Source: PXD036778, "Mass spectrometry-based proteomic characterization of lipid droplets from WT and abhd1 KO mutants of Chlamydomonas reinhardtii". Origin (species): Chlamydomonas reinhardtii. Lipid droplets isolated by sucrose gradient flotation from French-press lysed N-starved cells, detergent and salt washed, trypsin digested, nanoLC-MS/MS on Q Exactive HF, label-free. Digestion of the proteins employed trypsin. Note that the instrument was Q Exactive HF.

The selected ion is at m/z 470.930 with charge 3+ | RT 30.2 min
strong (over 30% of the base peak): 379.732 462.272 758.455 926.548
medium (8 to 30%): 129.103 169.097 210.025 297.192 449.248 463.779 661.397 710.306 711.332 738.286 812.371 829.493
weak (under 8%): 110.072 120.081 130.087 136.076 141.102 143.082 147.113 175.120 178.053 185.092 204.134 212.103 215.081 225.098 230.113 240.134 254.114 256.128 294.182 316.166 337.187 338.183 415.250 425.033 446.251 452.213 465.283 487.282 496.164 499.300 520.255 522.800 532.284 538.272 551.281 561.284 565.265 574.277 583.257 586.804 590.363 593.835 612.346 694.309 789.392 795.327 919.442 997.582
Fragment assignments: imm(F) = 120.081, y1-H2O = 129.103, y1-NH3 = 130.087, int PA-CO = 141.102, b2 = 143.082, y1 = 147.113, int PA = 169.097, int SP = 185.092, b3-H2O = 212.103, b3 = 230.113, int APA = 240.134, int SPA = 256.128, y2 = 294.182, int PAK = 297.192, int PAF = 316.166, int PAPA = 337.187, y7++ = 379.732, y8++ = 415.250, y4 = 462.272, y9++ = 463.779, int PAPAK = 465.283, y10++ = 499.300, y5 = 590.363, int PAKPAF = 612.346, y6 = 661.397, y7 = 758.455, y8 = 829.493, y9 = 926.548, y10 = 997.582
Proposed peptide: AASSPAPAPAKPAFK 0.99
Molecular formula: C65H103N17O18
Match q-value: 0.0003
Neutral mass: 1409.768 Da